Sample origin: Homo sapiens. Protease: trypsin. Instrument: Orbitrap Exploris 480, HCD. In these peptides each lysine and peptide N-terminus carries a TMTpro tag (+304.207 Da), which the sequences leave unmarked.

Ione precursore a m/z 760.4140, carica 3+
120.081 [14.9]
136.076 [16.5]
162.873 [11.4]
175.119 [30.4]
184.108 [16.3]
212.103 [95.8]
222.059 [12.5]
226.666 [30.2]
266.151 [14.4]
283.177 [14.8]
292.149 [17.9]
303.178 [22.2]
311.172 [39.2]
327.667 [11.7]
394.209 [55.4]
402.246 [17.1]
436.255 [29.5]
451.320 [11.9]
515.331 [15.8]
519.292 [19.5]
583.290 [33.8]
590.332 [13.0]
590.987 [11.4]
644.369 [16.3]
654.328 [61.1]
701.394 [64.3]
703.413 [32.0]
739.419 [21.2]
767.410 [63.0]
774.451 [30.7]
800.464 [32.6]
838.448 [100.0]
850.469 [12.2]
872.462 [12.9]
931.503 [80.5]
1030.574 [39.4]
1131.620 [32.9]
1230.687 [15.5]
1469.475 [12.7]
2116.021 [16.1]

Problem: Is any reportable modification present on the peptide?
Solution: Yes. To report: oxidation on M2.

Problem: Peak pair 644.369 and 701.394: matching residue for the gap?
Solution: Between the peaks lies a gap of 57.025, matching glycine (G), for which the residue mass is 57.021.

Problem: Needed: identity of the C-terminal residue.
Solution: Arginine, i.e. R.

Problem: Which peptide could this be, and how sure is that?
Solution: MM[Oxidation]AIAPNVTVMVGELVGAR
Conf.: 0.95

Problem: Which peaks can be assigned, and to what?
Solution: b(5)+ (838.448); int(PN) (212.103); y(9)+ (931.503); y(7)+ (701.394); b(4)+ (767.410); b(3)+ (654.328); y(10)+ (1030.574); int(PNV) (311.172); b(2)+ (583.290); y(11)+ (1131.620); y(8)+ (800.464); b(4)-CH4SO+ (703.413); b(5)-CH4SO+ (774.451); y(1)+ (175.119); b(1)+ (436.255); y(3)+ (303.178); a(4)+ (739.419); b(2)-CH4SO+ (519.292); y(4)+ (402.246); y(6)+ (644.369); int(PN-CO) (184.108); y(5)+ (515.331); y(12)+ (1230.687); b(3)-CH4SO+ (590.332)